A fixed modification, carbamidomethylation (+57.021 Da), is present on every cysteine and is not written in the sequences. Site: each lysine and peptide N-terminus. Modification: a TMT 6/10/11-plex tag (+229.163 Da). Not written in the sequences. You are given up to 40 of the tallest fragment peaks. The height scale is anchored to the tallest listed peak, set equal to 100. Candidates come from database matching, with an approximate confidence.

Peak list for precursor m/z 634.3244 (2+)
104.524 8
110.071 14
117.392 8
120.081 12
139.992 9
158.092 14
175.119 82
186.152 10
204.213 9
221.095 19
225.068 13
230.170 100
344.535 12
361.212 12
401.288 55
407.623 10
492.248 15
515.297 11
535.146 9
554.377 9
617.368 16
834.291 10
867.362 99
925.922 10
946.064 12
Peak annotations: y1 +R 175.119; y3 +IL 401.288; b1 +M 361.212; b2 +M 492.248; b5 +MED 867.362; y1-NH3 158.092; whole tag 230.170
What it could be:
- MMMEDILR 95%
Modifications: only the fixed ones
Precursor error: +0.4 ppm
Bonds covered: 4 of 7
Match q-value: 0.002
Protein: Ephrin type-B receptor 2 (EPHB2, P29323)
Species: Homo sapiens
Cleavage: one end was not made by the enzyme

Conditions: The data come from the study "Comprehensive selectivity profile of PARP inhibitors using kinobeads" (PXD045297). The sample material stems from Homo sapiens. Experimental condition: material: lysate mix of HEK293, K-562, HepG2 cells and placenta; method: kinobeads pull-down, TMT labelled. Proteins were subjected to digestion with trypsin.